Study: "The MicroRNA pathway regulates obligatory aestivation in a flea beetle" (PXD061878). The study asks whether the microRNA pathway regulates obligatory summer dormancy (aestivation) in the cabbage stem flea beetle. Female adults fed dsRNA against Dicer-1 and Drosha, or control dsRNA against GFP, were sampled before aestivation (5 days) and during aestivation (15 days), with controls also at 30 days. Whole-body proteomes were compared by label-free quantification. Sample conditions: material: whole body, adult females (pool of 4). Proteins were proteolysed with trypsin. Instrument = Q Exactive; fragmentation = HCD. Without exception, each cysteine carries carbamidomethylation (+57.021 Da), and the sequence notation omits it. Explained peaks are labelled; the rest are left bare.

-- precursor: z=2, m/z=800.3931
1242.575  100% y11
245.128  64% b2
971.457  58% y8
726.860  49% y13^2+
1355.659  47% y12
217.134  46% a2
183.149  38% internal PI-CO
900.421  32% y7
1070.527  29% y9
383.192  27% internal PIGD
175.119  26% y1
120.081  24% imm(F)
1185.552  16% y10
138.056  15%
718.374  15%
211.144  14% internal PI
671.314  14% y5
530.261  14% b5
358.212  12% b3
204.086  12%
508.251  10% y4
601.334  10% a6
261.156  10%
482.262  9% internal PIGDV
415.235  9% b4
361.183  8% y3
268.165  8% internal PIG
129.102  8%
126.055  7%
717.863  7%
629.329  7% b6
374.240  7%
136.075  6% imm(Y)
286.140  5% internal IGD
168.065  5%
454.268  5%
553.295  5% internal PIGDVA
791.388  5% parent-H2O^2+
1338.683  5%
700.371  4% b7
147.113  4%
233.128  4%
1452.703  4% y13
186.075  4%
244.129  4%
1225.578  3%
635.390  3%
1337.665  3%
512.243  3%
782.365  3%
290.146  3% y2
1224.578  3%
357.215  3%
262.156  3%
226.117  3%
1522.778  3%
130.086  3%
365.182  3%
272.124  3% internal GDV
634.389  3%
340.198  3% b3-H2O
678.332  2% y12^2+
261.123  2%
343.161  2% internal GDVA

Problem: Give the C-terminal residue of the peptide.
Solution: The residue is arginine (R).

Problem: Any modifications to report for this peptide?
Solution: No modification to report.

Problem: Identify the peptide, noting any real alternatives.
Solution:
1) FPIGDVATQYFADR (99%)